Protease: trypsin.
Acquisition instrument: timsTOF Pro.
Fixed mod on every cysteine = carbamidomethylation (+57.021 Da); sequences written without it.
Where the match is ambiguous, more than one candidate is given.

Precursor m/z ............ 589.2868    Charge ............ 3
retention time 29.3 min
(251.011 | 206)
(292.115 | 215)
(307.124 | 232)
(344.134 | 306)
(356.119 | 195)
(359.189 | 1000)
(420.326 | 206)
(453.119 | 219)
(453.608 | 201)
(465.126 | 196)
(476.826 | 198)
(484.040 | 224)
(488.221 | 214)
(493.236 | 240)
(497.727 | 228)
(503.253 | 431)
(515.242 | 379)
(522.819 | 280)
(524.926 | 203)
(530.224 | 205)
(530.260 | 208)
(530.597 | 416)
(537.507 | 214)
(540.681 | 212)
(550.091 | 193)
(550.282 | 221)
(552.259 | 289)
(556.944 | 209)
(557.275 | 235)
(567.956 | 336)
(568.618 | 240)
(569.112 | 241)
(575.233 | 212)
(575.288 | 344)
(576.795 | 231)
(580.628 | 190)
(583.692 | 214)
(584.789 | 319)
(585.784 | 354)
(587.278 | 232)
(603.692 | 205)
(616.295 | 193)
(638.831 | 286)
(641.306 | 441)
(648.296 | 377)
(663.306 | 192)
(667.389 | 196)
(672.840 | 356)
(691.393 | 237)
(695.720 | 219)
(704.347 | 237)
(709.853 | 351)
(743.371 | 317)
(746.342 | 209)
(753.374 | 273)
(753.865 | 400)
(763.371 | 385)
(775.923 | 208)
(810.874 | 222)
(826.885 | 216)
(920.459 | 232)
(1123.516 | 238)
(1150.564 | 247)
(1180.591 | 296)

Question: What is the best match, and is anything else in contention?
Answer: LM[+15.9949]SHLGRPDGVPMPDK
Confidence: 99%

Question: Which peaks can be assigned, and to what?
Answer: 359.189: y3, 587.278: y5, 743.371: y7, 584.789: y11++, 709.853: y13++, 753.374: y14++, 826.885: y15++, 638.831: b12++, 704.347: b13++, 1150.564: y11-H2O, 503.253: b9-H2O++, 567.956: p-CH4SO+++

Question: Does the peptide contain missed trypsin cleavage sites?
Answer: It has none.

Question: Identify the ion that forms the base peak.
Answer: For m/z 359.189, the assignment is y3: the last 3 residues (PDK), charge 1+.

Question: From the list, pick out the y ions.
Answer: y3, y5, y7, y11, y13, y14 and y15.